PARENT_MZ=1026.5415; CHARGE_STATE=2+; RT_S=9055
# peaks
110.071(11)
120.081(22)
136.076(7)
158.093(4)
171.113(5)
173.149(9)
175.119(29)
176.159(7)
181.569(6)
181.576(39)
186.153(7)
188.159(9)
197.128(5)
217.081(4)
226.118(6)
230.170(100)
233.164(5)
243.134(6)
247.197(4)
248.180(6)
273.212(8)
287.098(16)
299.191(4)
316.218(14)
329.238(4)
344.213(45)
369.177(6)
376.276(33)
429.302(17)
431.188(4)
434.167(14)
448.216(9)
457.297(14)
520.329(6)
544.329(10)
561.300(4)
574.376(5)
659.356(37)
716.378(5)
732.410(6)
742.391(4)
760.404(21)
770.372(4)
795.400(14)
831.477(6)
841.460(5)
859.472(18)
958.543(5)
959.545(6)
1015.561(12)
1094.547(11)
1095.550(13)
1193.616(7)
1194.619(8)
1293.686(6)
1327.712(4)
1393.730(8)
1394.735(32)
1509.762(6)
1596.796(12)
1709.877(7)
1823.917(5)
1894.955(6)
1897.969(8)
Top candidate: (tmt)-NLSDTVVGLESFIGSER
P(correct): 99%
Calculated monoisotopic mass: 2051.0738 Da
Error: -2.6 ppm
Backbone bonds with an ion: 12 of 16
Source protein: Elongator complex protein 4 (Elp4, Q9ER73)
Residues: 317-333
Organism: Mus musculus
Measured neutral mass: 2051.068 Da
Ions assigned:
ion	m/z
y1	175.119
y4	448.216
y5	561.300
y7	795.400
y10	1094.547
y11	1193.616
y13	1393.730
b1	344.213
b2	457.297
b3	544.329
b4	659.356
b5	760.404
b6	859.472
b7	958.543
b8	1015.561
y1-NH3	158.093
y4-NH3	431.188
b5-H2O	742.391
b6-H2O	841.460
a1	316.218
a2	429.302
a5	732.410
a6	831.477
int(GL)	171.113
int(DT)	217.081
int(LE)	243.134
F immonium	120.081
cleaved tag	230.170
b7 isotope	959.545
y10 isotope	1095.550
y11 isotope	1194.619

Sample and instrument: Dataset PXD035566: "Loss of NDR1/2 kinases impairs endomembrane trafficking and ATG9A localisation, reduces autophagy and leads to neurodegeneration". Sample from Mus musculus. The sample: strain: C57BL/6J background; material: hippocampus; time: postnatal day 20; extract: total proteome (phospho-enrichment flow-through), high-pH reversed-phase fraction; tmt mix: 5 control and 5 Ndr1/2 double knockout hippocampi; fraction: high-pH fraction 4. Peptides were generated by digestion with trypsin. Recorded with HCD fragmentation (instrument: Orbitrap Eclipse).